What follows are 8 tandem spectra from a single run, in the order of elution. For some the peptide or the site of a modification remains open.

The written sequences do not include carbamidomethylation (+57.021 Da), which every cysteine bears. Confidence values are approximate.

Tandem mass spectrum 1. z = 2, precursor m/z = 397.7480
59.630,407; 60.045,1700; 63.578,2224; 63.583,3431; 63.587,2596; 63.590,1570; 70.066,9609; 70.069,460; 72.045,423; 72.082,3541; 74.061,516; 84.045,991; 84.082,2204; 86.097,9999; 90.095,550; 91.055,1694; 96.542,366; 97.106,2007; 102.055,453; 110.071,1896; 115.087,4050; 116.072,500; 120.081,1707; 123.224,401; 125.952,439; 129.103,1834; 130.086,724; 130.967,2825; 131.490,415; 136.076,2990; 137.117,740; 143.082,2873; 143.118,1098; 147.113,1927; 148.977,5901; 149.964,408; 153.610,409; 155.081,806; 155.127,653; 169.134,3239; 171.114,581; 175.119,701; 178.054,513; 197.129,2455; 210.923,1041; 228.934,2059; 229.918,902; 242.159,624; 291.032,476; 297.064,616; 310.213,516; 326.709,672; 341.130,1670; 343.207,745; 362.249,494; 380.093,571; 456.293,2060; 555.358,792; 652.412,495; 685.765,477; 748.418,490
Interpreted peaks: 60.045 S immonium | 70.066 P immonium | 72.082 V immonium | 74.061 T immonium | 86.097 L/I immonium | 115.087 a2 | 137.117 y1-H2O | 143.082 b2 | 155.127 y1 | 242.159 y2 | 310.213 internal PVL | 326.709 y6++ | 343.207 y3 | 456.293 y4 | 555.358 y5 | 652.412 y6
Top candidate: AAPVLTSK[Label:13C(6)15N(2)]
Assignment confidence: 90%
Molecular formula: C29[13C]6H63N7[15N]2O11 | Bonds covered: 6 of 7

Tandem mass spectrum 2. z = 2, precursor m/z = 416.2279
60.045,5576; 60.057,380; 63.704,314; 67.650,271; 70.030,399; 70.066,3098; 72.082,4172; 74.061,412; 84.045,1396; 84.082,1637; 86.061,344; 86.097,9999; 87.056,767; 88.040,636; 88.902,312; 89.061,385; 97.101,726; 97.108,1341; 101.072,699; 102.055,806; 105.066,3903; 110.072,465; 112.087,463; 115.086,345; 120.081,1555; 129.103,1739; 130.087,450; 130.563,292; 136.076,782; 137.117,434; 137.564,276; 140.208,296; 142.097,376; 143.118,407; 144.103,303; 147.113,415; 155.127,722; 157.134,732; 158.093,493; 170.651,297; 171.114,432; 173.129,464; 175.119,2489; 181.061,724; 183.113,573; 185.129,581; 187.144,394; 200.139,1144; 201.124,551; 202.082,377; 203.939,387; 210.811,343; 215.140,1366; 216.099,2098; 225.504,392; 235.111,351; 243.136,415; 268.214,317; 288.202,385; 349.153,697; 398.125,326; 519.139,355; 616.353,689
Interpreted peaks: none made
Top candidate: unidentified

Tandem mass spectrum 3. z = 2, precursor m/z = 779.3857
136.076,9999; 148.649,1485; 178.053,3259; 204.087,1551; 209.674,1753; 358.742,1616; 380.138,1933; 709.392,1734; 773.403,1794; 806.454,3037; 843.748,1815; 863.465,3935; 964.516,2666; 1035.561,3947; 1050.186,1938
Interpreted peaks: 136.076 Y immonium | 709.392 y6 | 806.454 y7 | 863.465 y8 | 964.516 y9 | 1035.561 y10
Top candidate: YSGNTATGPPQDTIK[Label:13C(6)15N(2)]
Assignment confidence: 90%
Molecular formula: C60[13C]6H104N16[15N]2O25 | Bonds covered: 5 of 14

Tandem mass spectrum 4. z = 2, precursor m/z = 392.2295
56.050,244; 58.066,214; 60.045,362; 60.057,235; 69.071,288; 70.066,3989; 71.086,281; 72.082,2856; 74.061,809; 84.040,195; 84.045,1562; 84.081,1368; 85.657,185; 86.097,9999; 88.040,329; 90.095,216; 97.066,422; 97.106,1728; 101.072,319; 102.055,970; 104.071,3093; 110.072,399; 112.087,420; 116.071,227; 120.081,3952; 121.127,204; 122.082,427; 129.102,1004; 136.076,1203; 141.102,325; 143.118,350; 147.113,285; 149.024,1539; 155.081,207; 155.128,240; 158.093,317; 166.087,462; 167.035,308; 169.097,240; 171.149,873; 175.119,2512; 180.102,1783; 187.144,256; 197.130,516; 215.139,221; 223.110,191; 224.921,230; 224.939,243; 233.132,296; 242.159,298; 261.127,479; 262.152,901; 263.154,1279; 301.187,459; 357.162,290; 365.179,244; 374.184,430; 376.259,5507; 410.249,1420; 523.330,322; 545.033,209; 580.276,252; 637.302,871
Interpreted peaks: none made
Top candidate: unassigned

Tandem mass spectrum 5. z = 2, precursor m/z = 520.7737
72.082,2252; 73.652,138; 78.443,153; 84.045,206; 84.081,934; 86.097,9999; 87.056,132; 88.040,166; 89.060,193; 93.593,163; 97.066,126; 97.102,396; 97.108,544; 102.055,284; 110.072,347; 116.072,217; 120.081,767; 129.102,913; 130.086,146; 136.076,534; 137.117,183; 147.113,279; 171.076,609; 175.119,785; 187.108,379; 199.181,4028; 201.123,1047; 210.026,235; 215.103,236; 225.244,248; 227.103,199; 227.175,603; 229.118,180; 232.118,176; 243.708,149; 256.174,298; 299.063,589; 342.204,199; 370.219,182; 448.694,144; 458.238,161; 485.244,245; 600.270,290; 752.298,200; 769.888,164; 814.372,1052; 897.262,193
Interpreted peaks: 72.082 V immonium | 86.097 L/I immonium | 87.056 N immonium | 88.040 D immonium | 137.117 y1-H2O | 187.108 internal DV-CO | 199.181 a2 | 201.123 internal LD-CO | 215.103 internal DV | 227.175 b2 | 229.118 internal LD | 256.174 y2 | 342.204 b3 | 370.219 y3 | 485.244 y4 | 600.270 y5 | 814.372 y7
Top candidate: LLDVDDNTK[Label:13C(6)15N(2)]
Assignment confidence: 75%
Could also be: another sequence or form 25%

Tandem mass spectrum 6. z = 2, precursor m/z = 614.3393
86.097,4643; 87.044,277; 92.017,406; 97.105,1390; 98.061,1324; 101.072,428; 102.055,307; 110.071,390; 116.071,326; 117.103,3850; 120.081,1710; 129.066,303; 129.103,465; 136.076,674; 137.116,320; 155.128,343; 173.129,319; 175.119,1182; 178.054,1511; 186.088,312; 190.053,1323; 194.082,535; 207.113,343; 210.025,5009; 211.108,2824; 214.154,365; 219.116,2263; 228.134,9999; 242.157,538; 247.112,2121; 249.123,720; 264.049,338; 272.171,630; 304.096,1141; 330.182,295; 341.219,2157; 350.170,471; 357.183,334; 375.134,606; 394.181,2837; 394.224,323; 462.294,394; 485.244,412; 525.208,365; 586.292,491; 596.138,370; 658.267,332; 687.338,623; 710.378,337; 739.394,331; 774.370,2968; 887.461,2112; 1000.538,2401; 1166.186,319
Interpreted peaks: 86.097 L/I immonium | 101.072 Q immonium | 137.116 y1-H2O | 155.128 y1 | 211.108 b2-NH3 | 228.134 b2 | 242.157 y2 | 341.219 b3 | 357.183 y3 | 485.244 y4 | 586.292 y5 | 687.338 y6 | 774.370 y7 | 887.461 y8 | 1000.538 y9
Top candidate: VQLLSTTQDSK[Label:13C(6)15N(2)]
Assignment confidence: 99%
Molecular formula: C45[13C]6H90N12[15N]2O20 | Bonds covered: 9 of 10

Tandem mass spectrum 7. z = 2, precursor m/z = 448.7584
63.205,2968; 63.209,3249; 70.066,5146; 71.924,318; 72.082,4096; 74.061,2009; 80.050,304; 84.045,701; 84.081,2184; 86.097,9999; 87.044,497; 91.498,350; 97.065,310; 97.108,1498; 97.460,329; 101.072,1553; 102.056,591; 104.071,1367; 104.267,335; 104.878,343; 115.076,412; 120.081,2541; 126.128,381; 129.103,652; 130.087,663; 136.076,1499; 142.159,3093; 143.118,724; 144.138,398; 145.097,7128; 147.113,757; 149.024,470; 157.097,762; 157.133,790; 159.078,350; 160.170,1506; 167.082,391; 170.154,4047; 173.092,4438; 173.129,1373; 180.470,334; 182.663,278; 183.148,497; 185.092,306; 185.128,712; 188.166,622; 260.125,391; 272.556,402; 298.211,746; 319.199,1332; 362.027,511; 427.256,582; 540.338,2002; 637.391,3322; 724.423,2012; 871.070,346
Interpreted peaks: 70.066 P immonium | 74.061 a1 | 84.045 E-H2O immonium | 86.097 L/I immonium | 102.056 E immonium | 145.097 a2 | 157.097 internal SP-CO | 159.078 internal AS | 167.082 internal SP-H2O | 173.092 b2 | 185.092 internal SP | 185.128 y1 | 260.125 b3 | 298.211 y2 | 319.199 y5++ | 427.256 y3 | 540.338 y4 | 637.391 y5 | 724.423 y6
Top candidate: TASPLELR[Label:13C(6)15N(4)]
Assignment confidence: 99%
Molecular formula: C32[13C]6H67N7[15N]4O13 | Bonds covered: 6 of 7

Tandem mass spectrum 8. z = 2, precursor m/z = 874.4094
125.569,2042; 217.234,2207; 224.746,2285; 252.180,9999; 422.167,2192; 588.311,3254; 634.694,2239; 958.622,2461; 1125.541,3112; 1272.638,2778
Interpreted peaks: 252.180 y2 | 1125.541 y10 | 1272.638 y11
Top candidate: TSESAFDTTANEEIPK[Label:13C(6)15N(2)]
Assignment confidence: 60%
Could also be: another sequence or form 40%

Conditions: Digestion enzyme: trypsin. How were the spectra acquired? On Q Exactive Plus, using HCD.